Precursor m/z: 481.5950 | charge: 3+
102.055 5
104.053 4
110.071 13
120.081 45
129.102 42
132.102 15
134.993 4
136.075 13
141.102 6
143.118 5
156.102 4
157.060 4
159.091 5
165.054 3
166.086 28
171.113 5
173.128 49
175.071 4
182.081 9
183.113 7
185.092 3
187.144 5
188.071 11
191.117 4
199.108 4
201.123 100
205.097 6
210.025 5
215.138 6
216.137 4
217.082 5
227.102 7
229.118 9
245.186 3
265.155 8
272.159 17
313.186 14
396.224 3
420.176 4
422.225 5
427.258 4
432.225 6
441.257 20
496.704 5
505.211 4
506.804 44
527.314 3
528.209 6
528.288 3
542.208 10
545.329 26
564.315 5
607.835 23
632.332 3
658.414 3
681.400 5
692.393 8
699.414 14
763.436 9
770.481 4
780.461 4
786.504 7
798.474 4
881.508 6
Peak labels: y1 +L 132.102; y2 +I 245.186; y6 658.414; y7 +K 786.504; y9++ +PE 506.804; y10++ +D 564.315; y11++ +S 607.835; b2 +DL 229.118; a2 201.123; Imm-E 102.055
Hits: {"DLSDPEKEKVGIL": "99%"}
Modifications: none; Mass error: -2.3 ppm; Matched intensity: 30%; Measured neutral mass: 1441.763 Da; Stretches of unproven order: D1-L2, P5-E6, E8-G11

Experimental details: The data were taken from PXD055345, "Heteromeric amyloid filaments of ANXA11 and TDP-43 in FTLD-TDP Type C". Taxonomy: Homo sapiens. Sample conditions: material: prefrontal cortex, sarkosyl-insoluble filament extract; clinical group: FTLD-TDP type C; extract: sarkosyl-insoluble, chymotrypsin digest; fraction: 1. The peptides come from proteins digested with chymotrypsin. Fragmentation by HCD; spectra measured on Q Exactive Plus.